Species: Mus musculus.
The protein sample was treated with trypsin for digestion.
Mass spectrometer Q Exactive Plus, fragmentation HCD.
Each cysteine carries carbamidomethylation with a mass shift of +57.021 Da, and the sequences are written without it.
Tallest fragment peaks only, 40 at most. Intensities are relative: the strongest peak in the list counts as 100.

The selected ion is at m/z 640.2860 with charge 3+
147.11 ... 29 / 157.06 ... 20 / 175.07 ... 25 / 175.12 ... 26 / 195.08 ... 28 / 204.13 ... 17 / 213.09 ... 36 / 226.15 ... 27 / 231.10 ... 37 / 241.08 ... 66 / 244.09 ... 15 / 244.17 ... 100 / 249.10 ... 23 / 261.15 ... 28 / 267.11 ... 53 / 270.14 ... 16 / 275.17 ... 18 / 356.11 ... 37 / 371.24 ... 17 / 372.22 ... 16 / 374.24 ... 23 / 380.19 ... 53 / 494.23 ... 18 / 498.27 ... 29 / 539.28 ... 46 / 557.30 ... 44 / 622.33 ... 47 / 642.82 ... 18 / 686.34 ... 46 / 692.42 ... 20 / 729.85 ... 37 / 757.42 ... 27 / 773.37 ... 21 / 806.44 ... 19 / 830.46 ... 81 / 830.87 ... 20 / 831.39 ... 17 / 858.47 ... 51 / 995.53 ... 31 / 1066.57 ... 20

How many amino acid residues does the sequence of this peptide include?
Number of residues: 19.

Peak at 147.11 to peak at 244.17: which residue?
Observed difference: 97.06. Matching residue: proline (P). Residue mass: 97.05.

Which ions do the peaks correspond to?
147.11 [y1], 157.06 [int(SS-H2O)], 175.07 [int(SS)], 226.15 [y2-H2O], 231.10 [a2], 241.08 [b2-H2O], 244.17 [y2], 356.11 [b3-H2O], 372.22 [y4], 498.27 [y10^2], 642.82 [y13^2], 686.34 [y14^2], 729.85 [y15^2], 757.42 [y8], 773.37 [y16^2], 830.87 [y17^2], 858.47 [y9], 995.53 [y10], 1066.57 [y11]

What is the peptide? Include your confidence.
EEDSSSSMAHTASVQGAPK (0.99)

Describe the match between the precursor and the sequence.
The mass error is -0.7 ppm, as the calculated m/z is 640.2864.